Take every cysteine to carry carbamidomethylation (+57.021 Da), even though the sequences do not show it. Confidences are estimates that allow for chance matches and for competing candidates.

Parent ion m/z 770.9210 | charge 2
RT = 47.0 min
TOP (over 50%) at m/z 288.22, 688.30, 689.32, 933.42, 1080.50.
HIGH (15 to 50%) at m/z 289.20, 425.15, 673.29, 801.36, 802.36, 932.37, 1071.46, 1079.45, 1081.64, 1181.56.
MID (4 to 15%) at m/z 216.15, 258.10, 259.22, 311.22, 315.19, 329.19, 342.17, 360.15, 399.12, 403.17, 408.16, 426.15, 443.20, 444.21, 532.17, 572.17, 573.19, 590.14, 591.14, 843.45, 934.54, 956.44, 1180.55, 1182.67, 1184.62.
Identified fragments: 288.22 (y2); 673.29 (y6); 843.45 (y8); 956.44 (y9); 1071.46 (y10); 1184.62 (y11); 258.10 (b3); 342.17 (y3-17); 329.19 (a4)
Peptide call: EGAVIDLAVGQEALR (0.99)
Chemical formula: C66H113N19O23
Error: +1.2 ppm
Share of listed intensity explained: 23%
Taxon: Bacillus subtilis
Residues the ladder does not order: E1-A3, A8-V9, G10-A13, L14-R15

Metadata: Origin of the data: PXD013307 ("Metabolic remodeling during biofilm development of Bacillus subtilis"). Species: Bacillus subtilis subsp. subtilis NCIB 3610 = ATCC 6051 = DSM 10. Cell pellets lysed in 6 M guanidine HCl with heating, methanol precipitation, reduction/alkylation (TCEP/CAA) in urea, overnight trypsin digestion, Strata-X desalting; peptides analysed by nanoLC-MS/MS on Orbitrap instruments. Sample conditions: strain: NCIB 3610; material: pellicle biofilm cells; time: 32 h. The enzyme used for digestion was trypsin. Note that fragmentation was by HCD. Fragments were measured at unit resolution, so match them within 0.5 m/z.